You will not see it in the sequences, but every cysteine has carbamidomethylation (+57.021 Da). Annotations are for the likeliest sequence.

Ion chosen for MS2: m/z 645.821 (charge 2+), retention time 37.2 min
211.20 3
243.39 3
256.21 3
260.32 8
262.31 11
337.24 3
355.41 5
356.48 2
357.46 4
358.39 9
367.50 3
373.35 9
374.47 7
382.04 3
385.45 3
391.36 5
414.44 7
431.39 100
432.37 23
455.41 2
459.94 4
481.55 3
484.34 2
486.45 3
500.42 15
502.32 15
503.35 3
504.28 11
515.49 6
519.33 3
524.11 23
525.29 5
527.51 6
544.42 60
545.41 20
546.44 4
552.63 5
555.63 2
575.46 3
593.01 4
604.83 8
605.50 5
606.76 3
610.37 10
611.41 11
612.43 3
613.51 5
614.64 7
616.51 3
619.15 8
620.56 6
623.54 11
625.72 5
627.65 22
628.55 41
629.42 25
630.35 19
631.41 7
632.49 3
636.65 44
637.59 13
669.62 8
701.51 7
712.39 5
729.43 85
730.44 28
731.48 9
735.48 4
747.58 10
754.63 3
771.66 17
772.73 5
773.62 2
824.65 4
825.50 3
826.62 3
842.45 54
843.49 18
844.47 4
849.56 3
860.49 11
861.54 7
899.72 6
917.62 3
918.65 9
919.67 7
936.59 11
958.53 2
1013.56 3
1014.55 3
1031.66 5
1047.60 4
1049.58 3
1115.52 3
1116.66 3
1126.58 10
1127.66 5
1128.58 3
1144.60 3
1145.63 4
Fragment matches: {"y2": 260.32, "y4": 431.39, "y5": 544.42, "y7": 771.66, "y8": 918.65, "y9²⁺": 524.11, "b3": 373.35, "b6": 747.58, "b7": 860.49, "b8": 917.62, "b9": 1031.66, "b4-H2O": 502.32, "b6-H2O": 729.43, "b7-H2O": 842.45, "b9-H2O": 1013.56, "b10-H2O": 1126.58, "precursor-H2O²⁺": 636.65, "y4 isotope": 432.37, "y5 isotope": 545.41, "y7 isotope": 772.73, "b7 isotope": 861.54}
Top candidate: EDQM[+15.9949]QVIGNLK, probability 99%
Modifications: oxidation on M4
Theoretical neutral mass: 1289.6286 Da
Share of listed intensity explained: 50%
Backbone bonds with an ion: 7 of 10
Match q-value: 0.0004
From protein: Talin-2 (Tln2, Q71LX4)
Protein's organism: Mus musculus

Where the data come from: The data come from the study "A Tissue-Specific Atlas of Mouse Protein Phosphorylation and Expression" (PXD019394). Sample: Mus musculus. Recorded for this sample: run type: fraction series; material: brain; extract: whole proteome, in-gel tryptic digest; fraction: 2. Enzyme used for proteolysis: trypsin. Note that the data were acquired on LTQ Orbitrap with CID fragmentation. Fragment masses are of low resolution, good to about 0.5 m/z.